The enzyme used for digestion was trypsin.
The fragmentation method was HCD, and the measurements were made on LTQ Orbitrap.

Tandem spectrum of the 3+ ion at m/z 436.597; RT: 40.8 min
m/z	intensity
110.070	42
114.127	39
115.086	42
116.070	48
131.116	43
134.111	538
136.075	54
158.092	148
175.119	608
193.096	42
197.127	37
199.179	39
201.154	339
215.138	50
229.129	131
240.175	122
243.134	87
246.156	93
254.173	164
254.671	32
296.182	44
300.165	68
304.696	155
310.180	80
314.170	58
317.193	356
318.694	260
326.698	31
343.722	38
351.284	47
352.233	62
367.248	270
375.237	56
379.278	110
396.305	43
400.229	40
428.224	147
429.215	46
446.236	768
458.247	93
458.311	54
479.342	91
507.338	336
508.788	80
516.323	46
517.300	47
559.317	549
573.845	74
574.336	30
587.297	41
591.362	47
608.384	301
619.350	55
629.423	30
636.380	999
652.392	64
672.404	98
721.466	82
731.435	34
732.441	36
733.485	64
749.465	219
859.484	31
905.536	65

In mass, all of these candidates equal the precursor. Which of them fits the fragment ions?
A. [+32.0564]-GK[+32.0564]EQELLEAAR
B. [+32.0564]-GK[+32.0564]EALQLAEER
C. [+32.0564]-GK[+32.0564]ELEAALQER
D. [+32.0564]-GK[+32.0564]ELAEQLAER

Answer: A
b and y ion matches: 13 for A, 2 for B, 2 for C and 2 for D.

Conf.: 90%
Peak annotations:
636.380 b5
446.236 y4
175.119 y1
559.317 y5
317.193 y3
507.338 b4
608.384 a5
318.694 b5++
749.465 b6
254.173 b4++
158.092 y1-NH3
428.224 y4-H2O
229.129 y2-NH3
379.278 b3
672.404 y6
246.156 y2
479.342 a4
243.134 internal-EL
721.466 a6
310.180 b5-NH3++
300.165 y3-NH3
314.170 internal-LEA
375.237 b6++
619.350 b5-NH3
215.138 internal-EL-CO
351.284 a3
732.441 b6-NH3